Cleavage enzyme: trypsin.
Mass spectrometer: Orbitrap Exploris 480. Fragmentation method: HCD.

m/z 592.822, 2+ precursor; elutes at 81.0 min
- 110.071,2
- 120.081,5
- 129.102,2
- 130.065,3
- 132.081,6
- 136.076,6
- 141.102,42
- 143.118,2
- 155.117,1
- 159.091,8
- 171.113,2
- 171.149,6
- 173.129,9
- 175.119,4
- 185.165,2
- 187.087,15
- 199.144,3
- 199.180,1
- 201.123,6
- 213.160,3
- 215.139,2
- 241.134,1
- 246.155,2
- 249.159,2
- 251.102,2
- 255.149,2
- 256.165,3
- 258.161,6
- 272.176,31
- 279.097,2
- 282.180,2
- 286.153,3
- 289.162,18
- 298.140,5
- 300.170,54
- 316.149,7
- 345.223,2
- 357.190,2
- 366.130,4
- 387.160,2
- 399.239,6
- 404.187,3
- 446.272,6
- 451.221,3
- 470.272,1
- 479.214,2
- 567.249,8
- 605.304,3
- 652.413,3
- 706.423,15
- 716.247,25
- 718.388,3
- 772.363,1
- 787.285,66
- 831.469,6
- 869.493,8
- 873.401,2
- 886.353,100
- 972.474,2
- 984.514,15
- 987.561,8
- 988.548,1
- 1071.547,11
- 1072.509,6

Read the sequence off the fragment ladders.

With m/z 592.822 and charge 2+, the precursor has a neutral mass of 1183.629 Da.

From a start of water plus a proton (19.018), the y ions read from the C-terminal end:
y1 175.119: +156.101 = R
y2 246.155: +71.036 = A
y3 345.223: +99.068 = V
y4 446.272: +101.049 = T
y6 706.423: +260.151 = possibly F + L/I (order not shown)
y7 869.493: +163.070 = Y
y8 984.514: +115.021 = D
y9 1071.547: +87.033 = S
Delta mass, final y ion to intact peptide (MH+): 113.09 = L/I

b series, reading in from the N-terminus, initial value a proton (1.007):
b2 201.123: +200.116 = possibly L/I + S, or T + V (order not shown)
b3 316.149: +115.026 = D
b4 479.214: +163.065 = Y

From these steps alone: LSDY[260.151 Da]TVAR. Leu and Ile weigh the same, so both are written L.

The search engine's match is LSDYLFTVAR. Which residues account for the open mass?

260.151 Da is LF, whose residues add up to 260.152.
Peptide mass: 1183.624 Da (calculated).

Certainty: very strong, 99%
Peak assignments: {"imm F": 120.081, "imm Y": 136.076, "a2+": 173.129, "y1+": 175.119, "b2+": 201.123, "y2+": 246.155, "b3-H2O+": 298.140, "b3+": 316.149, "y3+": 345.223, "y4+": 446.272, "a4+": 451.221, "b4+": 479.214, "y6+": 706.423, "y7+": 869.493, "y8+": 984.514, "y9+": 1071.547}
Probably mixed in: VVGVLLGSWQK, charge 2, m/z 593.36; its peaks: b2+ 199.144, b3+ 256.165, y5+ 605.304, y6+ 718.388, y7+ 831.469, y9+ 987.561